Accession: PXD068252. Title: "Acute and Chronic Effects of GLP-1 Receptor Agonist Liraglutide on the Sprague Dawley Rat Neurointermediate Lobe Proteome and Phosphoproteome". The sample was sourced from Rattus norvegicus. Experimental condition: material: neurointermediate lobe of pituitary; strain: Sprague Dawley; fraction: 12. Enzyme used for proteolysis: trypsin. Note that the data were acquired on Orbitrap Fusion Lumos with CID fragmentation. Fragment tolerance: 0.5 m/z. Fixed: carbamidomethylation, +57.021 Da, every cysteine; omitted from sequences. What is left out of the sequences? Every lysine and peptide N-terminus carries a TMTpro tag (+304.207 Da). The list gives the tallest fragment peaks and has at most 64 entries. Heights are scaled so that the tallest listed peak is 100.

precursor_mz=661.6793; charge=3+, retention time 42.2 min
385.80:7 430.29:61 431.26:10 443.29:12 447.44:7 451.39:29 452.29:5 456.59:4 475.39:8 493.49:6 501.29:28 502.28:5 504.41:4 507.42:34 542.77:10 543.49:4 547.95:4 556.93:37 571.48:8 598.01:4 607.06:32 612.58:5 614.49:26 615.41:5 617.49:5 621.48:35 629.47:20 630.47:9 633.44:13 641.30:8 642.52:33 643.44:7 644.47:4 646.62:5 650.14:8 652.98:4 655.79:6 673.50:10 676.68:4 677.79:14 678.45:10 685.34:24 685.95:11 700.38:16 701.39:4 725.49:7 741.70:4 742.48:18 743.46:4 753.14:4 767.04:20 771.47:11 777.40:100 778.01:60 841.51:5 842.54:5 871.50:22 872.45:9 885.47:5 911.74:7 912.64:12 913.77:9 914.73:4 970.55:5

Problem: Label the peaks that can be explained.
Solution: 430.29 -> y4+ | 501.29 -> y5+ | 629.47 -> y6+ | 700.38 -> y7+ | 771.47 -> y8+ | 447.44 -> b2+ | 673.50 -> b4+ | 841.51 -> b6+ | 912.64 -> b7+ | 571.48 -> b10++ | 607.06 -> b11++ | 642.52 -> b12++ | 677.79 -> b13++ | 777.40 -> b15++ | 633.44 -> b12-H2O++ | 431.26 -> y4+ isotope | 502.28 -> y5+ isotope | 630.47 -> y6+ isotope | 701.39 -> y7+ isotope

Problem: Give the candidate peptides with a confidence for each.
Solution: AAPEPAAGGDAAAQAPSAR [very high]

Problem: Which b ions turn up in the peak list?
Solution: b2, b4, b6, b7, b10, b11, b12, b13 and b15.

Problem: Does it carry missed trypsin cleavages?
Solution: Missed cleavages: none.

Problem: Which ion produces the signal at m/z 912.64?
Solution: m/z: 912.64 | Ion: b7+ | Description: the first 7 residues (AAPEPAA), charge 1+

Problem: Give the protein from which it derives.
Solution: Cardiolipin synthase (CMP-forming) (Crls1, Q5U2V5), residues 75 to 93.